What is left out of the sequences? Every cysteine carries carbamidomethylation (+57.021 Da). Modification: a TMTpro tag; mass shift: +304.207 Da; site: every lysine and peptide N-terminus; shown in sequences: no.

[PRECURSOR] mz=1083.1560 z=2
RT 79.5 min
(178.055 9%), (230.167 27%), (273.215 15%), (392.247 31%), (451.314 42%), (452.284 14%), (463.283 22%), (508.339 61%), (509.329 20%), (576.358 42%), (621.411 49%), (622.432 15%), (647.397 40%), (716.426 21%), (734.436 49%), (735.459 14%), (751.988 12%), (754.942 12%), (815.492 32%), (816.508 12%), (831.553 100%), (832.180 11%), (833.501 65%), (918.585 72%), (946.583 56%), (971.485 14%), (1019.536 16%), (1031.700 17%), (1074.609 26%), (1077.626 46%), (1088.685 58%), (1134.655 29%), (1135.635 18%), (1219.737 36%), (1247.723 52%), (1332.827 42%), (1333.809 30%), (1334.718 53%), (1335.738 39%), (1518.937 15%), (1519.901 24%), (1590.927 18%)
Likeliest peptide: SALASVIMGLSPILGK
Probability: 0.99
Modifications: only the fixed ones; Formula: C86[13C]14H175N19[15N]4O26S; Calculated monoisotopic mass: 2164.3150 Da; Precursor mass error: -8.1 ppm; Bonds covered: 14 of 15; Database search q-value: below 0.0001; Observed mass: 2164.297 Da
Ions assigned: b1 at 392.247 | y1 at 451.314 | b2 at 463.283 | y2 at 508.339 | b3 at 576.358 | y3 at 621.411 | b4 at 647.397 | b5-H2O at 716.426 | b5 at 734.436 | b6-H2O at 815.492 | y5 at 831.553 | b6 at 833.501 | y6 at 918.585 | b7 at 946.583 | b8 at 1077.626 | y8 at 1088.685 | b9 at 1134.655 | y9 at 1219.737 | b10 at 1247.723 | y10 at 1332.827 | y12 at 1518.937

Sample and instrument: Species listed for the study: Homo sapiens and Bos taurus. The study develops a post-labelling treatment to reverse over-labelling of serine, threonine and tyrosine residues by NHS-ester isobaric (TMT) reagents, aiming to improve identification and quantitation. A BSA/casein digest was treated with methanol, ammonium hydroxide, hydroxylamine or methylamine, and TMTpro-labelled Expi293 human cell peptides were quenched with Tris, hydroxylamine or methylamine, then pooled and phospho-enriched to test compatibility with phosphopeptides. Conditions of this sample: strain: Expi293; material: cell line tryptic peptides; treatment: Tris quench. The proteins were cleaved with trypsin. The fragmentation method was HCD, and the measurements were made on Orbitrap Ascend.